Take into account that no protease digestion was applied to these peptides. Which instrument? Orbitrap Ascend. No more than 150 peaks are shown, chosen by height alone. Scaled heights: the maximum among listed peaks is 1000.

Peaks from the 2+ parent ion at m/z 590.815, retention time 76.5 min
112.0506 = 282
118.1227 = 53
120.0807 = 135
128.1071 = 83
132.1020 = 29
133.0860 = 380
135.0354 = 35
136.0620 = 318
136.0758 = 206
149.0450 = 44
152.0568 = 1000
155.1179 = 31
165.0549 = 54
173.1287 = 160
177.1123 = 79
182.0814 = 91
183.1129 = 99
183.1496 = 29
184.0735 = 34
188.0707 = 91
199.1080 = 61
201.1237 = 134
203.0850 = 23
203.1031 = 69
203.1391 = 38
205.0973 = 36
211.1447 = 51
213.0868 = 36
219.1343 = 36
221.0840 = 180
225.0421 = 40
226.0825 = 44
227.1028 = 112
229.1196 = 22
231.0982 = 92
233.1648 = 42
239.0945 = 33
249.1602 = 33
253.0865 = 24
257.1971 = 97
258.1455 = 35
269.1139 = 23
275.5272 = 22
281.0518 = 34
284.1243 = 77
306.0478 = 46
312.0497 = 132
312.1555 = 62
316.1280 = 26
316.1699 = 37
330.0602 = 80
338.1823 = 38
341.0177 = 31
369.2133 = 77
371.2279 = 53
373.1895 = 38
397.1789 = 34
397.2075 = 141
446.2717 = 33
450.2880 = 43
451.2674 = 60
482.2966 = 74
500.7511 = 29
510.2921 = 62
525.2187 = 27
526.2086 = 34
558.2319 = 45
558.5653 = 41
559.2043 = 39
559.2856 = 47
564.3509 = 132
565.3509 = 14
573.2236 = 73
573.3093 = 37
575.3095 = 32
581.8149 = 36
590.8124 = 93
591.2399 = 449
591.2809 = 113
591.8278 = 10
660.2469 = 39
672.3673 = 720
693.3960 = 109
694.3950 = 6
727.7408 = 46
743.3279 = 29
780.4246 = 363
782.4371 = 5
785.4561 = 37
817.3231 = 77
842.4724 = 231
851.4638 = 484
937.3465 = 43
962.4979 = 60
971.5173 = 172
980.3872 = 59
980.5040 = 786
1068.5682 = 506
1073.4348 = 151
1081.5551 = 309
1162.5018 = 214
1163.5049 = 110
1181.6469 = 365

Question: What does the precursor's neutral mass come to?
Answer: 1179.615 Da. Working: subtract the proton mass 1.00728 from the m/z, then multiply by 2.

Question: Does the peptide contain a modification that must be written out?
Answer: No modification to report.

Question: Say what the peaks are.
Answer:
182.0814: y1 +Y
338.1823: y2 +R
451.2674: y3 +L
564.3509: y4 +L
693.3960: y5 +E
780.4246: y6 +S
851.4638: y7 +A
980.5040: y8 +E
1081.5551: y9 +T
201.1237: b2 +VT
962.4979: y8-H2O
183.1129: b2-H2O
312.1555: b3-H2O
173.1287: a2
581.8149: prec-H2O++
590.8124: prec++
136.0758: Y immonium
565.3509: y4 iso1
694.3950: y5 iso1

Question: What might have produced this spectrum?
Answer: VTEASELLRY
Reliability: 0.99

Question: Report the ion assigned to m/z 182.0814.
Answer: Ion y1 is the peak at m/z 182.0814: the last residue (Y), charge 1+.

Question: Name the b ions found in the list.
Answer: b2.

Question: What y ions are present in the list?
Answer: y1, y2, y3, y4, y5, y6, y7, y8 and y9.

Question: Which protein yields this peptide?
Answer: Protein unc-13 homolog D (UNC13D, Q70J99), residues 75 to 84.